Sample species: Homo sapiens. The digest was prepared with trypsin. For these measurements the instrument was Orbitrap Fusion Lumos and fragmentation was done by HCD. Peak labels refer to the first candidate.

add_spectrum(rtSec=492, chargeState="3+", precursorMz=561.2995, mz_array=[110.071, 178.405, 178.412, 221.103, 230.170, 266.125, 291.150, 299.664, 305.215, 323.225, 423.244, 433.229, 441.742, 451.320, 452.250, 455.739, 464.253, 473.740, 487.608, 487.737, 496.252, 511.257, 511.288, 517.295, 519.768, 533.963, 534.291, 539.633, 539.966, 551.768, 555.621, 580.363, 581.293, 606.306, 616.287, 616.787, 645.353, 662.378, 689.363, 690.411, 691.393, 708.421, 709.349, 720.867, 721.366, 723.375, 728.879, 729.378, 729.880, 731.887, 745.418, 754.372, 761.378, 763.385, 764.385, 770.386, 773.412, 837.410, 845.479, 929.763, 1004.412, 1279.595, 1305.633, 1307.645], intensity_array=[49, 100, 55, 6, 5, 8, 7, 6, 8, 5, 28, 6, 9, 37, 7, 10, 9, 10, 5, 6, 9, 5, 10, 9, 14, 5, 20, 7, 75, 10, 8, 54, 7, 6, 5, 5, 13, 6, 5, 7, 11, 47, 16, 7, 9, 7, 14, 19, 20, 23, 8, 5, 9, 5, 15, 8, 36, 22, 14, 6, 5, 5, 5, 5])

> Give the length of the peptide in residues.
Peptide length = 8 residues.

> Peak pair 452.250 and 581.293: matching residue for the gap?
Spacing 129.043 -> glutamate (E), residue mass 129.043.

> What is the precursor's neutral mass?
(m/z − 1.00728) × 3 = 1680.877 Da.

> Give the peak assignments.
451.32 (y_1), 580.36 (y_2), 708.42 (y_3), 845.48 (y_4), 423.24 (y_4^2), 452.25 (b_1), 581.29 (b_2), 709.35 (b_3), 837.41 (b_4), 487.74 (b_5^2), 551.77 (b_6^2), 616.29 (b_7^2), 690.41 (y_3-H2O), 691.39 (y_3-NH3), 517.30 (b_2-CH4SO), 645.35 (b_3-CH4SO), 773.41 (b_4-CH4SO), 539.97 (precursor-CH4SO^3), 555.62 (precursor-NH3^3), 110.07 (imm(H)), 305.22 (cleaved tag), 616.79 (b_7^2 iso1)

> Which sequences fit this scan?
1. [+304.2071]-M[+15.9949]EQQHQEK[+304.2071] (0.99)

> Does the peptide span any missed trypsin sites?
Zero missed sites.

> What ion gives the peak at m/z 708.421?
What appears at m/z 708.421 is y_3, namely the last 3 residues (QEK), charge 1+.